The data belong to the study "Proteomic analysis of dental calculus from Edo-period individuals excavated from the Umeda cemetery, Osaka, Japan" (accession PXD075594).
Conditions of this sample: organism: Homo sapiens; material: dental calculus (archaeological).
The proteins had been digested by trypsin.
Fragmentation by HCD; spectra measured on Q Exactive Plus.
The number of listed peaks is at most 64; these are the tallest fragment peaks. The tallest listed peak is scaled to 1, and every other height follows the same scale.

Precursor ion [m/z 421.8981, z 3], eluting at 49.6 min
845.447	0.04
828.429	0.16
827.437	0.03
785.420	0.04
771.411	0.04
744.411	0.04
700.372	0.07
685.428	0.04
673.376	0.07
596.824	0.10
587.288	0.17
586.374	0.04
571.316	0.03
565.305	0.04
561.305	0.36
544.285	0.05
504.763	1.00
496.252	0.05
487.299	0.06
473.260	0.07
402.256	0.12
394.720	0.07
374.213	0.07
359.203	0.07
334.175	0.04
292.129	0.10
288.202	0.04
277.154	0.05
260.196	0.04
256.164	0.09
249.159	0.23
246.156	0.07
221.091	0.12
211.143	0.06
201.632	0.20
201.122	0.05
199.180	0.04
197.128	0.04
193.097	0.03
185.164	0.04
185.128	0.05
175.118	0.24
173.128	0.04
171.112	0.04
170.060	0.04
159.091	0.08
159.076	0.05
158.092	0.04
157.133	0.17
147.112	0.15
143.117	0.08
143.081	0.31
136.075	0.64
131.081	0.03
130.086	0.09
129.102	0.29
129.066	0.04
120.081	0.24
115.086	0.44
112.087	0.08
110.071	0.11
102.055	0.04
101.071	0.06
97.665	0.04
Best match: AALYGALSDRAR
Reliability: high, 99%
Mods: none; Molecular formula: C54H90N18O17; Calculated mass: 1262.6731 Da; Mass error: -0.5 ppm; Matched intensity: 71%; Backbone bonds with an ion: 8 of 11
Labelled peaks:
m/z 504.763: y9^2
m/z 136.075: Imm-Y
m/z 115.086: a2
m/z 561.305: y10^2
m/z 143.081: b2
m/z 175.118: y1
m/z 249.159: internal LY-CO
m/z 201.632: y3^2
m/z 587.288: y5-NH3
m/z 157.133: internal AL-CO
m/z 828.429: y8-NH3
m/z 221.091: internal YG
m/z 402.256: y3
m/z 292.129: internal YGA
m/z 596.824: y11^2
m/z 256.164: b3
m/z 112.087: Imm-R-NH3
m/z 700.372: y6-NH3
m/z 394.720: y7^2
m/z 246.156: y2
m/z 359.203: y6^2
m/z 101.071: internal GA-CO
m/z 185.128: internal AL
m/z 277.154: internal LY
m/z 201.122: internal LS
m/z 496.252: y9-NH3^2
m/z 771.411: y7-NH3
m/z 158.092: y1-NH3
m/z 129.066: internal GA
m/z 334.175: internal LYG
m/z 173.128: internal LS-CO
m/z 193.097: internal YG-CO